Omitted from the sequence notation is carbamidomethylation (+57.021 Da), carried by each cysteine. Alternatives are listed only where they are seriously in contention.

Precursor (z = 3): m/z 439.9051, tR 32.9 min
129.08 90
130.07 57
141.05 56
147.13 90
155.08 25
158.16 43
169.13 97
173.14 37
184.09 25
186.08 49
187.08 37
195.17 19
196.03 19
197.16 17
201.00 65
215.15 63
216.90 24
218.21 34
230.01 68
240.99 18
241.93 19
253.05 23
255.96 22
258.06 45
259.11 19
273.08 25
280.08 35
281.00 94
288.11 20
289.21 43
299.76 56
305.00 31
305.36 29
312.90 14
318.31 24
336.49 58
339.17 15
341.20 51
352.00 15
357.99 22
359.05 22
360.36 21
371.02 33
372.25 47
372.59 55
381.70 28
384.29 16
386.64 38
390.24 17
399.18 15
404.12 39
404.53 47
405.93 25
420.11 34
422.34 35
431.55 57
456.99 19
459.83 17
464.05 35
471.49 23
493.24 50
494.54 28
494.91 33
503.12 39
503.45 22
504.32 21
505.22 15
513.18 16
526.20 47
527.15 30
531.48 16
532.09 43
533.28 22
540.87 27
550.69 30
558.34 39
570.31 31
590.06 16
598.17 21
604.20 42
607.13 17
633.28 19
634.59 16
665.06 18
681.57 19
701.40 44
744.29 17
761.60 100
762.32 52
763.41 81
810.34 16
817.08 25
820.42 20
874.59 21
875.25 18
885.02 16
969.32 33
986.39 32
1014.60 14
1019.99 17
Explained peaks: 147.13 is y1 +K | 218.21 is y2 +A | 305.00 is y3 +S | 404.53 is y4 +V | 633.28 is y6 +TK | 761.60 is y7 +Q | 381.70 is y7(2+) | 874.59 is y8 +L | 186.08 is b2 +NA | 158.16 is a2
Candidates, best first:
1) NAEELQTKVSAK, probability 99%
Modifications: none
Calculated mass: 1316.6936 Da
Precursor mass error: -0.1 ppm
Cleavages seen: 8 of 11
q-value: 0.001
Protein match: Apolipoprotein A-IV (Apoa4, P06728)
Organism: Mus musculus
Neutral mass: 1316.693 Da
Order taken from the database: N1-A2, T7-K8

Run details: The sample was obtained from Mus musculus. The sample was digested using trypsin. The fragment scans are low resolution (about ±0.5 m/z).